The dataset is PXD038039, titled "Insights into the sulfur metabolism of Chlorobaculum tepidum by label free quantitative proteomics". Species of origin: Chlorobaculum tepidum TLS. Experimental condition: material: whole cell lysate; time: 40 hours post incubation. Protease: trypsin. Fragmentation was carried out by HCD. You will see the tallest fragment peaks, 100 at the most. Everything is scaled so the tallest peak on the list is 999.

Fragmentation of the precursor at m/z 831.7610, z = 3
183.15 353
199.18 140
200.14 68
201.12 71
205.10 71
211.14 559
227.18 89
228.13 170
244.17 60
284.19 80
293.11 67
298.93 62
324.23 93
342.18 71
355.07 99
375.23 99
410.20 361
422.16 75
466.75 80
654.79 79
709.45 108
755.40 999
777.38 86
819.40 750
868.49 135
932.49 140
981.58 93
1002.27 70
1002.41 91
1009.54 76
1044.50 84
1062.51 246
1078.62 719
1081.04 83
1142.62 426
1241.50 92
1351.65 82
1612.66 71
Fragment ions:
  755.40 y7-64
  819.40 y7
  1078.62 y10-64
  1142.62 y10
  410.20 y7^2
  1062.51 b10
  199.18 a2
  932.49 y8
  868.49 y8-64
  375.23 y3
  324.23 internal-PLL
  227.18 b2
  777.38 b7
  1044.50 b10-18
  1351.65 b13
  284.19 b3
  466.75 y8^2
Possible identities:
  LLGYNTDIDGFAAPLLPM[Oxidation]AESIR (0.90)
PTMs: oxidation on M18; Elemental formula: C112H177N27O35S; Calculated monoisotopic mass: 2492.2621 Da; Explained intensity: 65%; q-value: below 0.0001; Source protein: Shikimate dehydrogenase (NADP(+)) (aroE, Q8KBH8)